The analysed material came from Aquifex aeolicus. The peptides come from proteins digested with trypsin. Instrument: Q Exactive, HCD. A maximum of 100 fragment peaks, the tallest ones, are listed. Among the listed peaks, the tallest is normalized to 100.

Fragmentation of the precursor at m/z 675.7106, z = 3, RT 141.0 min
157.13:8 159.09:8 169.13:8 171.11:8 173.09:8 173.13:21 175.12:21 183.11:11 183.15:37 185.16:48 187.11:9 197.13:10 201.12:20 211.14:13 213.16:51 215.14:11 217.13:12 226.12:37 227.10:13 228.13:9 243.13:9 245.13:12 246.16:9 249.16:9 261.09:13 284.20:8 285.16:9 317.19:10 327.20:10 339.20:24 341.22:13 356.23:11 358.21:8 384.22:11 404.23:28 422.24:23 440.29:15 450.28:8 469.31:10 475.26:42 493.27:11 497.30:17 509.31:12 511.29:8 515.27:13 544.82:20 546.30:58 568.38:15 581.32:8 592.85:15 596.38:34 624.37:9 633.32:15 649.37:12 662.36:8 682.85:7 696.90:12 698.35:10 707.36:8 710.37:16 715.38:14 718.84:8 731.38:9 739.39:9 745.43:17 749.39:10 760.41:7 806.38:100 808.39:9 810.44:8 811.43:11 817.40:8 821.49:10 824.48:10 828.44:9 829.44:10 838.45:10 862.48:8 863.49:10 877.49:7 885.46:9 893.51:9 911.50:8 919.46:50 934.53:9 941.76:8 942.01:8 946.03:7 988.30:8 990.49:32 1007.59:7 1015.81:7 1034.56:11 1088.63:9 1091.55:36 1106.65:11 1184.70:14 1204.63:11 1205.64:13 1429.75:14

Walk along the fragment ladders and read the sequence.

The precursor's neutral mass is 2024.110 Da, given m/z 675.7106 and charge 3+.

y ladder, starting at 19.018 for water plus a proton, read from the C-terminus:
y1 175.12: +156.10 = R
y2 246.16: +71.04 = A
y3 317.19: +71.03 = A
y4 404.23: +87.04 = S
y5 475.26: +71.03 = A
y6 546.30: +71.04 = A
y8 806.38: +260.08 = perhaps E + M (order unknown)
y9 919.46: +113.08 = L/I
y10 990.49: +71.03 = A
y11 1091.55: +101.06 = T
y12 1204.63: +113.08 = L/I
y14 1429.75: +225.12 = perhaps P + Q (order unknown)
Interval from the last y ion to the full peptide (MH+): 595.37 = residues not identified by this step

Take a proton (1.007) as the start and read the b series from the N-terminus:
b2 213.16: +212.15 = perhaps L/I + V (order unknown)
b3 284.20: +71.04 = A
b4 341.22: +57.02 = G
b5 440.29: +99.07 = V
b6 497.30: +57.01 = G
b7 596.38: +99.08 = V
b9 821.49: +225.11 = perhaps P + Q (order unknown)
b 1106.65: +285.16 = perhaps E + R, or V + W (order unknown)

Reading, N- to C-terminus: <212.15>AGVGV<225.11>LTAL<260.08>AASAAR (unresolved stretches are given as masses). L is written for L/I.

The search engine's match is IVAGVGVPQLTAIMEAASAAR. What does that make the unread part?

Gap 212.15 -> IV (212.152)
Gap 225.11 -> PQ (225.111)
Gap 260.08 -> ME (260.083)
Whole peptide: calculated 2024.109 Da, measured 2024.110.

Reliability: 0.99
What each peak is:
169.13  internal-VP-28
171.11  internal-VA
173.09  internal-TA
175.12  y1
185.16  a2
197.13  internal-VP
213.16  b2
215.14  internal-LT
217.13  internal-IM-28
226.12  internal-PQ
228.13  internal-VAG
245.13  internal-IM
246.16  y2
261.09  internal-ME
284.20  b3
285.16  internal-AGVG
317.19  y3
327.20  internal-VAGV
339.20  internal-PQL
341.22  b4
404.23  y4
440.29  b5
469.31  a6
475.26  y5
497.30  b6
511.29  internal-PQLTA
546.30  y6
568.38  a7
596.38  b7
624.37  internal-PQLTAI
715.38  y14^2
806.38  y8
821.49  b9
919.46  y9
990.49  y10
1088.63  b12-18
1091.55  y11
1106.65  b12
1204.63  y12
1205.64  y12 isotope
1429.75  y14